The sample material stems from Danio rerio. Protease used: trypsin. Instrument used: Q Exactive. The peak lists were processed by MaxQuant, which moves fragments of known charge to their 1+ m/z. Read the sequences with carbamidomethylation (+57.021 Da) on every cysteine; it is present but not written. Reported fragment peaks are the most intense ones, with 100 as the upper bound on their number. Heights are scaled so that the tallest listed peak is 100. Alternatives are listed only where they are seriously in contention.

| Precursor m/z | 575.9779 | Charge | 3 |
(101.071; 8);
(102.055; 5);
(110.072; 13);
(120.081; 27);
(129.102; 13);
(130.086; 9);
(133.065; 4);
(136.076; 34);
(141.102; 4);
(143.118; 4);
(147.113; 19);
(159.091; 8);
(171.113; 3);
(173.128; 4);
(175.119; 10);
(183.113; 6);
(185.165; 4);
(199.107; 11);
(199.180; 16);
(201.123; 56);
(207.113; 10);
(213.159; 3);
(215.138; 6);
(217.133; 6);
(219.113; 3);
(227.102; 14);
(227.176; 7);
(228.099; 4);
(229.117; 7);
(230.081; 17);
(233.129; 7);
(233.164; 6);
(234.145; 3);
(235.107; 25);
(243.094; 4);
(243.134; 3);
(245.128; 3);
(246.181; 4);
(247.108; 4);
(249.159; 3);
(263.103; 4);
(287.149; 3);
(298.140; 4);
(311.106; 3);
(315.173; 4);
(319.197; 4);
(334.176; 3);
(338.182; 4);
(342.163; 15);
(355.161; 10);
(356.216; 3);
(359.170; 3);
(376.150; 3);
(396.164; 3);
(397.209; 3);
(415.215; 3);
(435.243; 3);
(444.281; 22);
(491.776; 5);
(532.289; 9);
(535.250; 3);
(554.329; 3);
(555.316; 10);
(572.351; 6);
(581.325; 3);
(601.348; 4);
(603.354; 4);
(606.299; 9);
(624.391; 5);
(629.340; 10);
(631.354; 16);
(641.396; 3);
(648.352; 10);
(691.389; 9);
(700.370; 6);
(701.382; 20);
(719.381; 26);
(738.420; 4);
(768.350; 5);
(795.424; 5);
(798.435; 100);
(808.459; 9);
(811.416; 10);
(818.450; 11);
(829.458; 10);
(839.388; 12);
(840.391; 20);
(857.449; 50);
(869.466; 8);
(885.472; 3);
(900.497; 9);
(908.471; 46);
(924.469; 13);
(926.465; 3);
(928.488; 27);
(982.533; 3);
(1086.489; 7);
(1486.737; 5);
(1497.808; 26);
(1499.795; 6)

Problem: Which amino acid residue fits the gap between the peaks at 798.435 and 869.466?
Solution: The distance between the peaks is 71.031, which fits the residue mass of alanine (A), 71.037.

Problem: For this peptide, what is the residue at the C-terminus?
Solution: It is lysine (K).

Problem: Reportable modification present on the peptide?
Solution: None to report.

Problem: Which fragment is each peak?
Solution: 101.071 = imm(Q); 102.055 = imm(E); 120.081 = imm(F); 129.102 = y1-H2O; 130.086 = y1-NH3; 147.113 = y1; 171.113 = internal PT-CO; 199.107 = internal PT; 201.123 = a2; 227.102 = internal PE; 229.117 = b2; 246.181 = y2; 298.140 = internal PEA; 355.161 = internal PEQ; 397.209 = internal VPEA; 435.243 = y8++; 444.281 = y4; 532.289 = b4; 554.329 = y5-H2O; 555.316 = y5-NH3; 631.354 = b5; 701.382 = y6; 798.435 = y7; 829.458 = a7; 857.449 = b7; 869.466 = y8; 900.497 = a8; 928.488 = b8; 1497.808 = y13

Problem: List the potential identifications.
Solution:
#1 DLFRVPEAPEQPTVK 99%

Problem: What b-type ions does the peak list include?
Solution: b2, b4, b5, b7 and b8.

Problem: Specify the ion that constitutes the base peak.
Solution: The peak at m/z 798.435 is the ion y7, which here means the last 7 residues (PEQPTVK), charge 1+.

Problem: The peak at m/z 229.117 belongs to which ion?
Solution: The ion b2 accounts for m/z 229.117: the first 2 residues (DL), charge 1+.